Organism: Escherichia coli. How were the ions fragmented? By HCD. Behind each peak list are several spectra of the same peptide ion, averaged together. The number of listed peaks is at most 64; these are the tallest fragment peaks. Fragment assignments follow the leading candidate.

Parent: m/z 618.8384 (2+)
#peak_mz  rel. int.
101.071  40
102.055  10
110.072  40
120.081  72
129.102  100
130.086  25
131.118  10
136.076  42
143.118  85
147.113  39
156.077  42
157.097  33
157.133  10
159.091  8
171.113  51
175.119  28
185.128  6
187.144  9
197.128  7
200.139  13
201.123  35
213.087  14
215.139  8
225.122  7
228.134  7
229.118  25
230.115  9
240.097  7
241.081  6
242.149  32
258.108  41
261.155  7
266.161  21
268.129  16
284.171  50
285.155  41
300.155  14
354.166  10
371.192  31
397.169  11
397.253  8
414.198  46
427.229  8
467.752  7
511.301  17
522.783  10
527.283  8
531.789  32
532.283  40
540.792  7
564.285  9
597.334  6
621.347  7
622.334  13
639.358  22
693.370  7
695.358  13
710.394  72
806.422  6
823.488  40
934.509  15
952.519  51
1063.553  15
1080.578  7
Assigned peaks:
a(1)+	129.102
y(6)+	710.394
y(8)+	952.519
y(2)+	284.171
b(3)+	414.198
b(2)+	285.155
int(QE)	258.108
y(9)-NH3++	532.283
immonium Q	101.071
immonium H	110.072
y(1)+	147.113
b(1)+	157.097
y(9)-H2O++	531.789
int(QEL)	371.192
y(1)-NH3+	130.086
y(5)+	639.358
y(2)-H2O+	266.161
y(4)+	511.301
b(2)-NH3+	268.129
y(8)-H2O+	934.509
y(9)-NH3+	1063.553
y(5)-NH3+	622.334
int(NI-CO)	200.139
b(3)-NH3+	397.169
immonium E	102.055
int(LA-CO)	157.133
int(QE-CO)	230.115
b(4)+	527.283
y(3)+	397.253
int(LAQN)	427.229
y(9)+	1080.578
int(QE-H2O)	240.097
int(NI)	228.134
y(9)++	540.792
y(6)-NH3+	693.370
int(LA)	185.128
Interpretation: (carb)-IQELAQNIHK
Confidence in the match: 0.99
Mods: carbamylation on the N-terminus
Chemical formula: C53H89N17O17
Explained intensity: 60%
Source protein: Inducible lysine decarboxylase (cadA, P0A9H3)
Protein's organism: Escherichia coli